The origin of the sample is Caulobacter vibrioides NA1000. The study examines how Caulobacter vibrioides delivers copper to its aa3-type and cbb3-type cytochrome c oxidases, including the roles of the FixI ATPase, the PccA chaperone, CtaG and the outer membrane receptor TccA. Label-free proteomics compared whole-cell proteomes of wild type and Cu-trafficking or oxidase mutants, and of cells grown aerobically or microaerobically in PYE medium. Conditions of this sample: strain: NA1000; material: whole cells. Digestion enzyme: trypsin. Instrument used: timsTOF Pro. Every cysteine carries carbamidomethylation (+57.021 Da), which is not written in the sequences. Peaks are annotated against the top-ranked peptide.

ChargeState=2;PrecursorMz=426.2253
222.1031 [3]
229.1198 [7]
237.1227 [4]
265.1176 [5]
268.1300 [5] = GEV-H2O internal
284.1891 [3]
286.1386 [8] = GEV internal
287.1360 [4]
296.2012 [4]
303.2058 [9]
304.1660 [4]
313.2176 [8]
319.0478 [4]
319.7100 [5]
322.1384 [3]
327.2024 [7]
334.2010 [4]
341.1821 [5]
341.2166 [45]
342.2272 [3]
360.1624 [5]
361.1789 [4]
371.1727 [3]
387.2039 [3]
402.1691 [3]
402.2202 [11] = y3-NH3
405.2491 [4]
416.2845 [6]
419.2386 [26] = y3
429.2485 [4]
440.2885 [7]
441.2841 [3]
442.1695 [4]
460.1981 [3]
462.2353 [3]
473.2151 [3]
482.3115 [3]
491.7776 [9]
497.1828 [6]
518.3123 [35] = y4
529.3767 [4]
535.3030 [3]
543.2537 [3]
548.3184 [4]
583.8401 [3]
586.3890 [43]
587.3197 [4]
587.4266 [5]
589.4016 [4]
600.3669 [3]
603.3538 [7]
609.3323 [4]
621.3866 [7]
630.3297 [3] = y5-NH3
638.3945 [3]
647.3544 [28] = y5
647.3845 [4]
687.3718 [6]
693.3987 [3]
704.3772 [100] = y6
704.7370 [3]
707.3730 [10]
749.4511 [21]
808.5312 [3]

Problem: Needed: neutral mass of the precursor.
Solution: Mass (neutral) 850.436 Da, computed as (m/z − 1.00728) × 2.

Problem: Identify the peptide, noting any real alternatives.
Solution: FGEVMLR, 98%

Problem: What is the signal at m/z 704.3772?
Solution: Assignment for m/z 704.3772: y6, i.e. the last 6 residues (GEVMLR), charge 1+.

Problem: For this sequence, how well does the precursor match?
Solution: From the calculated m/z, 426.2258, an error of -1.2 ppm follows.

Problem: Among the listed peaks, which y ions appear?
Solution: y3, y4, y5 and y6.

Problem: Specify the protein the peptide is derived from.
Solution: 2-dehydro-3-deoxygluconokinase (CCNA_01563, A0A0H3C7R2), residues 21 to 27.